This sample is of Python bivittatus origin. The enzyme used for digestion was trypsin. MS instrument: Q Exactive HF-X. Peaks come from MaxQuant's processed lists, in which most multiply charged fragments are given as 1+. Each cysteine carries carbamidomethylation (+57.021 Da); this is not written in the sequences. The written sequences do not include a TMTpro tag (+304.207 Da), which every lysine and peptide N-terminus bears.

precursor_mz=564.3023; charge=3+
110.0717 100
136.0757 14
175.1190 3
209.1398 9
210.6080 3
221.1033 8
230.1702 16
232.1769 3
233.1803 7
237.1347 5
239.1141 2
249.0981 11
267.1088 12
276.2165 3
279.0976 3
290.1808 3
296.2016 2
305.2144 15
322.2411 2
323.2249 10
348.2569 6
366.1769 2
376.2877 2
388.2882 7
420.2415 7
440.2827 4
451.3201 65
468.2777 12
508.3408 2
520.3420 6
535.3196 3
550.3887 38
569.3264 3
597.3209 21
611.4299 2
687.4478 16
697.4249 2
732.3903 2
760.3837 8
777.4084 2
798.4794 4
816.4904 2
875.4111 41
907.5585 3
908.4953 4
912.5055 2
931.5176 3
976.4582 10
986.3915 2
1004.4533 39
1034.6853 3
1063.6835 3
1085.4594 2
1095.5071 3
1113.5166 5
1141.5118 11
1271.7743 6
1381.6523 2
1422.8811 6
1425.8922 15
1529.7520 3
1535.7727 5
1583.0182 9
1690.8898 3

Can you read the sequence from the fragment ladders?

The neutral mass is 1689.885 Da for the 3+ precursor at m/z 564.3023.

y series (read from the C-terminus; start 19.018, water plus a proton):
y1 451.3201: +432.3023 = K(+304.21)
y2 550.3887: +99.0686 = V
y3 687.4478: +137.0591 = H
y4 816.4904: +129.0426 = E
y5 931.5176: +115.0272 = D
How far from the last y ion to MH+? 759.37 = an open gap

b series, reading in from the N-terminus, initial value a proton (1.007):
b1 468.2777: +467.2704 = Y with the terminal +304.21
b2 597.3209: +129.0432 = E
b3 760.3837: +163.0628 = Y
b4 875.4111: +115.0274 = D
b5 1004.4533: +129.0422 = E
b6 1141.5118: +137.0585 = H
Between the last b ion and the whole peptide (MH+ - H2O): 531.37 = a gap that fits K(+304.21) + V (order open)

Matched peptide: YEYDEHVK. Calculated mass: 1689.886 Da.

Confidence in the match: 0.99
Annotated peaks: {"110.0717": "immonium H", "136.0757": "immonium Y", "209.1398": "internal-HV-CO", "237.1347": "internal-HV", "239.1141": "internal-EH-CO", "249.0981": "internal-EH-H2O", "267.1088": "internal-EH", "279.0976": "internal-YD", "305.2144": "tag ion", "366.1769": "internal-EHV", "440.2827": "a1", "451.3201": "y1", "468.2777": "b1", "550.3887": "y2", "569.3264": "a2", "597.3209": "b2", "687.4478": "y3", "732.3903": "a3", "760.3837": "b3", "798.4794": "y4-H2O", "816.4904": "y4", "875.4111": "b4", "931.5176": "y5", "976.4582": "a5", "1004.4533": "b5", "1113.5166": "a6", "1141.5118": "b6", "1690.8898": "p"}